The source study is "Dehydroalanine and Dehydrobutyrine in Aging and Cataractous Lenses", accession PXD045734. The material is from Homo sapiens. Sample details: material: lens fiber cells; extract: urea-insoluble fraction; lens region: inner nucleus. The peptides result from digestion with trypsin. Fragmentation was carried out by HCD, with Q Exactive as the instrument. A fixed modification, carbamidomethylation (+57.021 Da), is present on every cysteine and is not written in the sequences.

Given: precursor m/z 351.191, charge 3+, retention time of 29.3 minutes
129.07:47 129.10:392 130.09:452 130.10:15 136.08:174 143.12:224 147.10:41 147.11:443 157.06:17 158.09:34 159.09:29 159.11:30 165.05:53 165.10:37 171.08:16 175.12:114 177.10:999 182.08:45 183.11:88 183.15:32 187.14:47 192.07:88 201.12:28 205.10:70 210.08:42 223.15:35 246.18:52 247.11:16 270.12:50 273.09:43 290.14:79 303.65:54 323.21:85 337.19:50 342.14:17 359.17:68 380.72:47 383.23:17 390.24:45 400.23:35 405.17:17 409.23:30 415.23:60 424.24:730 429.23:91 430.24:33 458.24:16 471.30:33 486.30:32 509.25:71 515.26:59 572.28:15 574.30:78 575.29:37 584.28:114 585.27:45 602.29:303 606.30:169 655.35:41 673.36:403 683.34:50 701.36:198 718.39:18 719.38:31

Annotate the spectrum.
129.10 = y1-H2O, 130.09 = y1-NH3, 147.11 = y1, 177.10 = a2, 205.10 = b2, 246.18 = y2, 323.21 = y6++, 359.17 = int. SDR, 380.72 = y7++, 390.24 = y4, 400.23 = int. RVGS, 415.23 = y8-H2O++, 424.24 = y8++, 458.24 = int. SDRV

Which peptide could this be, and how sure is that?
GFSDRVGSVK
How sure: 0.99
Other candidates: none in contention

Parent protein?
Beta-crystallin B1 (CRYBB1, P53674), residues 178 to 187.

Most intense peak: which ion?
m/z 177.10 represents a2, namely the first 2 residues (GF), charge 1+, minus CO.

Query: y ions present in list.
y1, y2, y4, y6, y7 and y8.

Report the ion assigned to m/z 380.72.
The ion observed at m/z 380.72 is y7++. It represents the last 7 residues (DRVGSVK), charge 2+.